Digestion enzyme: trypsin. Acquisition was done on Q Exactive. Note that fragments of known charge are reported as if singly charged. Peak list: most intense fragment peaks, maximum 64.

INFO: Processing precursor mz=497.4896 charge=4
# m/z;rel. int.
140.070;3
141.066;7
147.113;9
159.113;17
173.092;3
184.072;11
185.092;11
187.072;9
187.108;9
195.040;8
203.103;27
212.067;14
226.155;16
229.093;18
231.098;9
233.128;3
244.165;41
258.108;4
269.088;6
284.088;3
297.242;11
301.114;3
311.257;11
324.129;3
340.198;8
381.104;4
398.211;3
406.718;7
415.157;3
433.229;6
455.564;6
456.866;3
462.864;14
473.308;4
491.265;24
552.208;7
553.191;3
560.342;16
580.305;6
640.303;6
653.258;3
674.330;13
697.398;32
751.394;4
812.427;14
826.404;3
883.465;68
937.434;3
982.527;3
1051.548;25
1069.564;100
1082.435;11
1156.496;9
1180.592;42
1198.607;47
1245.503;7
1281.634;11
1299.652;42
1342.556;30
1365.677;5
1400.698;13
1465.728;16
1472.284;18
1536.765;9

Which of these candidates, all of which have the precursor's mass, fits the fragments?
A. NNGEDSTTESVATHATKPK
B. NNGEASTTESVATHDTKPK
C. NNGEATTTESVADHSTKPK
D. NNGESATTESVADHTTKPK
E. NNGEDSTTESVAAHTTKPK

C
Matching the b and y ions to the spectrum gives 5 for A, 5 for B, 15 for C, 5 for D and 5 for E.

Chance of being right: 99%
Fragment assignments: 147.113 is y1+; 244.165 is y2+; 473.308 is y4+; 560.342 is y5+; 697.398 is y6+; 812.427 is y7+; 406.718 is y7++; 883.465 is y8+; 982.527 is y9+; 1069.564 is y10+; 1198.607 is y11+; 1299.652 is y12+; 1400.698 is y13+; 229.093 is b2+; 415.157 is b4+; 226.155 is y2-H2O+; 340.198 is y6-H2O++; 433.229 is y8-H2O++; 1051.548 is y10-H2O+; 1180.592 is y11-H2O+; 1281.634 is y12-H2O+; 212.067 is b2-NH3+; 269.088 is b3-NH3+; 159.113 is internal SV-CO; 173.092 is internal AT; 185.092 is internal TT-H2O; 187.072 is internal GE; 187.108 is internal SV; 203.103 is internal TT; 231.098 is internal TE; 258.108 is internal GEA; 301.114 is internal NGE; 324.129 is internal ADH